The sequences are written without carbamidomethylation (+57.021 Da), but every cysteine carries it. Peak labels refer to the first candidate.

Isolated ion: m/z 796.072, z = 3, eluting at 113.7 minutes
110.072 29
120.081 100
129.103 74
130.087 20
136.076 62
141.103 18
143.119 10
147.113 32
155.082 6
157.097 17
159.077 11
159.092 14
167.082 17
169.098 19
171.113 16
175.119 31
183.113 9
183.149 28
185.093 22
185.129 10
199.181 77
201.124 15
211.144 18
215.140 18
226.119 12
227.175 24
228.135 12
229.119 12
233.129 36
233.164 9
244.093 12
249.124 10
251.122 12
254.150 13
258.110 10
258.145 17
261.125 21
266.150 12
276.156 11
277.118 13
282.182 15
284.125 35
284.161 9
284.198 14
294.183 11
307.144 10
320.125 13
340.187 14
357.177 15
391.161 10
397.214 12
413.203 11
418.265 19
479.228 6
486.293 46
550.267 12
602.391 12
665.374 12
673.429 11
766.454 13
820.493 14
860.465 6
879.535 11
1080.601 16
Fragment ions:
| m/z | ion |
|---|---|
| 147.113 | y1 +K |
| 418.265 | y4 +SAL |
| 602.391 | y6 +AI |
| 673.429 | y7 +A |
| 820.493 | y8 +F |
| 1080.601 | y10 +PY |
| 171.113 | b2 +IG |
| 284.198 | b3 +I |
| 129.103 | y1-H2O |
| 130.087 | y1-NH3 |
| 201.124 | y4-NH3++ |
| 143.119 | a2 |
| 226.119 | int(GAP) |
| 479.228 | int(APYF) |
| 550.267 | int(PYFAA) |
| 120.081 | immonium F |
| 136.076 | immonium Y |
Assignment: IGIVGGCQEYTGAPYFAAISALK
Confidence in the match: 90%
Mods: only the fixed ones; Matched intensity: 35%; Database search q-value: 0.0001; Source protein: ATP-dependent (S)-NAD(P)H-hydrate dehydratase (CARKD, A0ABI7WH67); Residues: 98-120

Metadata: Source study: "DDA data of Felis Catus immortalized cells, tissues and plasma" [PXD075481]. The origin of the sample is Felis catus. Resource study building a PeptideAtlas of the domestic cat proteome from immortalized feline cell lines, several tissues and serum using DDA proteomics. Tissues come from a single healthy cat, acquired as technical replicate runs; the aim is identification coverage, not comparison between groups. Sample conditions: material: brain tissue; health: healthy. Proteins were proteolysed with trypsin. Fragmentation: HCD; instrument: Q Exactive HF.